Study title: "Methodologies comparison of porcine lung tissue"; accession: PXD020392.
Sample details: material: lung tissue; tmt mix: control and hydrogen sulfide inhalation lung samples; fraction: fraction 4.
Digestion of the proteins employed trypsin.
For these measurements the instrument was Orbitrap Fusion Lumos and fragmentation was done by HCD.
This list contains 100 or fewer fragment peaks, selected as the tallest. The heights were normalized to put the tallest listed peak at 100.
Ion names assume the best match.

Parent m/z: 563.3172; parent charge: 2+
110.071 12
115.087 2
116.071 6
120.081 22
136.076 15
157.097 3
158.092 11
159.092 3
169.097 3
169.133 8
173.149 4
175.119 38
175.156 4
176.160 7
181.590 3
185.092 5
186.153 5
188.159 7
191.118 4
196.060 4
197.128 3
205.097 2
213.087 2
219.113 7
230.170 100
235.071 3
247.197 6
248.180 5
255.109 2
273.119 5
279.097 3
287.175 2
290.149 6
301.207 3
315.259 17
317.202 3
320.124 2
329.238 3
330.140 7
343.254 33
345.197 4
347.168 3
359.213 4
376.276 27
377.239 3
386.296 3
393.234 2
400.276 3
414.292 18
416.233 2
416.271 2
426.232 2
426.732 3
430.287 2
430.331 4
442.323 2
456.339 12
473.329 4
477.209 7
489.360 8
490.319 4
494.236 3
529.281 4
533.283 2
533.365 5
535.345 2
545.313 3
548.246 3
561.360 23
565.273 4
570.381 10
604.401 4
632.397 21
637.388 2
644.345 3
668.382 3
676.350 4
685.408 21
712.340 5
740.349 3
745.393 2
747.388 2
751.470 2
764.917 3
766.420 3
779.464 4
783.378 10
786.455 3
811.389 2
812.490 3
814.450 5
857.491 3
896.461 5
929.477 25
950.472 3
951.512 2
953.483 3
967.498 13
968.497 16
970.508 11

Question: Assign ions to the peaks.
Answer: 230.170 (whole tag) | 175.119 (y1) | 343.254 (b1) | 561.360 (b3) | 120.081 (immonium F) | 632.397 (b4) | 414.292 (b2) | 315.259 (a1) | 158.092 (y1-NH3) | 783.378 (y7) | 477.209 (y4-NH3) | 330.140 (y3-NH3) | 290.149 (y2) | 533.365 (a3) | 712.340 (y6) | 273.119 (y2-NH3) | 565.273 (y5) | 604.401 (a4) | 779.464 (b5) | 494.236 (y4) | 347.168 (y3) | 386.296 (a2) | 548.246 (y5-NH3) | 751.470 (a5) | 320.124 (int FGD) | 951.512 (b7)

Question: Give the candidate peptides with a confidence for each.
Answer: (+229.16)-LAFAFGDR - 99%